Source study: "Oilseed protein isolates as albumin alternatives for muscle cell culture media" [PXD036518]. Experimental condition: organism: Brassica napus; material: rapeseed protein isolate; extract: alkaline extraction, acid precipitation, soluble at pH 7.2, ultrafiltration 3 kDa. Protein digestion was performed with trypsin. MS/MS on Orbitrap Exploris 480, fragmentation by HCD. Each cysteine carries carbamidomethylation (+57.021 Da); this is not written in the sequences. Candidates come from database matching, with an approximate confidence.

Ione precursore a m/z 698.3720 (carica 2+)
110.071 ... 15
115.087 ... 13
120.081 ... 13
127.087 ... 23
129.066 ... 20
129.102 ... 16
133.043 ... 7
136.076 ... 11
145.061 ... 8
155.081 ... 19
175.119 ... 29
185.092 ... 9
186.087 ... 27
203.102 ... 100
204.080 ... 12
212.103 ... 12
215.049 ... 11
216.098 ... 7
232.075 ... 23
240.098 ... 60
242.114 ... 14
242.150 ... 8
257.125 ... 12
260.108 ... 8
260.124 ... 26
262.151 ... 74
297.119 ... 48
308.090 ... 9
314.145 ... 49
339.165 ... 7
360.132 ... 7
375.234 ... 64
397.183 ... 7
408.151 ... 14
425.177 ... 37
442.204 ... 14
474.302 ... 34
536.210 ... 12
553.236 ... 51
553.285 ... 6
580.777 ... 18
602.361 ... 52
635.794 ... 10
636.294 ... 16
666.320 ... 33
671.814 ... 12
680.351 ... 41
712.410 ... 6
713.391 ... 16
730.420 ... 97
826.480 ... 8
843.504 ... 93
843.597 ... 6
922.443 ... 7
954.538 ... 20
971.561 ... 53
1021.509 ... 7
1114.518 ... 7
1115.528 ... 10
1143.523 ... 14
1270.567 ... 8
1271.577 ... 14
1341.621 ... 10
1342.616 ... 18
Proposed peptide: [Gln->pyro-Glu]-QQGQQLQQVISR
Assignment confidence: confident, 99%
Monoisotopic mass: 1394.7266 Da
Intensity explained: 62%
Backbone bonds with an ion: 10 of 11
Observed mass: 1394.729 Da
Residues the ladder does not order: Q1-Q2
Annotation: y1 (175.12), QG internal (186.09), a2 (212.10), b2 (240.10), QL internal (242.15), QQ internal (257.13), y2 (262.15), b3 (297.12), QGQ internal (314.15), y3 (375.23), a4 (397.18), b4-17 (408.15), b4 (425.18), QGQQ internal (442.20), y4 (474.30), b5-17 (536.21), b5 (553.24), y5 (602.36), b6 (666.32), y6-18 (712.41), y6-17 (713.39), y6 (730.42), y7-17 (826.48), y7 (843.50), b8 (922.44), y8-17 (954.54), y8 (971.56), b9 (1021.51)